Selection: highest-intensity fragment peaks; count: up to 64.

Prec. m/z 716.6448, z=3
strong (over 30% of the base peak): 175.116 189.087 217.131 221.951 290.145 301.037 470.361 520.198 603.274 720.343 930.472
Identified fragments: y1 175.116, a2 189.087, y7 720.343, y9 930.472
Putative peptide: SEPFTM[Oxidation]PDHC[Carbamidomethyl]PIC[Carbamidomethyl]GSAVAR (0.60)

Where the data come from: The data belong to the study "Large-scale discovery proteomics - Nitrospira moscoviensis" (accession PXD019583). The specimen is from Nitrospira moscoviensis. Sample conditions: run type: fraction series; strain: M-1; genome: NZ_CP011801.1; material: cells; medium: NOB mineral salts medium with nitrite; setting: membrane bioreactor, steady state; extract: soluble protein fraction, high pH reversed-phase fractionated; fraction: high pH fraction 5. Protein digestion was performed with trypsin. The data come from Q Exactive.